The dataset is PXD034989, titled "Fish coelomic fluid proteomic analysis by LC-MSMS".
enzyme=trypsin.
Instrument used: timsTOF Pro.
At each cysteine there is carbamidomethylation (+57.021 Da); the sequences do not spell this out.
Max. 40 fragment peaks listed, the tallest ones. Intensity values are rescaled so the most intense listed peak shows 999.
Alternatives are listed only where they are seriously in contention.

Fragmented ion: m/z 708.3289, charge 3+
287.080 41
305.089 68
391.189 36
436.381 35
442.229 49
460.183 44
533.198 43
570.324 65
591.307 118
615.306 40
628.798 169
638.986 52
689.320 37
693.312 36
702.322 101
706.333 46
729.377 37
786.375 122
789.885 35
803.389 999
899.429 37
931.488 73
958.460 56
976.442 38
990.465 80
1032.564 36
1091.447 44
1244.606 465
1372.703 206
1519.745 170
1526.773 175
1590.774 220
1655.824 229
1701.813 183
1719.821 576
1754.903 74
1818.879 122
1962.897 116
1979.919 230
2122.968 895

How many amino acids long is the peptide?
The peptide is 19 residues long.

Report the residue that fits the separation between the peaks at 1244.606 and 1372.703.
The residue mass of lysine (K) is 128.095, which matches the gap of 128.097.

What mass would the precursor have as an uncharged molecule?
2121.965 Da, calculated as (m/z − 1.00728) × 3.

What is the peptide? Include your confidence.
GSCVEAM[+15.9949]KPDTKPDSLSER
Assignment confidence: very high
Alternative assignments: n/a

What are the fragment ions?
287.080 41 b3-H2O
305.089 68 b3
391.189 36 y3
436.381 35 unknown
442.229 49 KPDT internal
460.183 44 CVEA internal
533.198 43 b5
570.324 65 unknown
591.307 118 y5
615.306 40 unknown
628.798 169 unknown
638.986 52 unknown
689.320 37 y18(3+)
693.312 36 unknown
702.322 101 precursor-H2O(3+)
706.333 46 y6
729.377 37 unknown
786.375 122 unknown
789.885 35 unknown
803.389 999 y7
899.429 37 unknown
931.488 73 y8
958.460 56 unknown
976.442 38 unknown
990.465 80 unknown
1032.564 36 unknown
1091.447 44 b10
1244.606 465 y11
1372.703 206 y12
1519.745 170 y13
1526.773 175 y14-CH4SO
1590.774 220 y14
1655.824 229 y15-CH4SO
1701.813 183 y15-H2O
1719.821 576 y15
1754.903 74 unknown
1818.879 122 y16
1962.897 116 unknown
1979.919 230 unknown
2122.968 895 precursor